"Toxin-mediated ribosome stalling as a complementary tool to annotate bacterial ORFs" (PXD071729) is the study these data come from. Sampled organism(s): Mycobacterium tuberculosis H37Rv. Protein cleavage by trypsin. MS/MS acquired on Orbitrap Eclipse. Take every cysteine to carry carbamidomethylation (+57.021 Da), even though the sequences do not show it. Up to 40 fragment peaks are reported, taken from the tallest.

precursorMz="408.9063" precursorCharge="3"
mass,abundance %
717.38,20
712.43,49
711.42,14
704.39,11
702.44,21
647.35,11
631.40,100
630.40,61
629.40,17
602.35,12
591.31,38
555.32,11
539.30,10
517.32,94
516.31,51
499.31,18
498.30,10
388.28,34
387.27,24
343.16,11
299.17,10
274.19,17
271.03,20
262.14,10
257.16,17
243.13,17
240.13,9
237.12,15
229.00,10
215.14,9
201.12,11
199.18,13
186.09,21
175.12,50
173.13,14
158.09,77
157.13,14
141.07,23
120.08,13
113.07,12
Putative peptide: RVVEALEGPVR [90%]
Modified residues: none | Formula: C53H93N17O16 | Calculated mass: 1223.6986 Da | Precursor error: -1.3 ppm | Explained intensity: 20% | Bond coverage: 3 of 10 | Neutral mass: 1223.697 Da | Order taken from the database: R1-A5, L6-P9
Annotation: y1 at 175.12; y2 at 274.19; b5 at 555.32; y1-NH3 at 158.09; y2-NH3 at 257.16; y5-H2O at 539.30; b2-NH3++ at 120.08
Probably co-isolated: NAIEIVR (2+), giving b2 at 186.09; b3 at 299.17; y3 at 387.27; y4 at 516.31; y5 at 629.40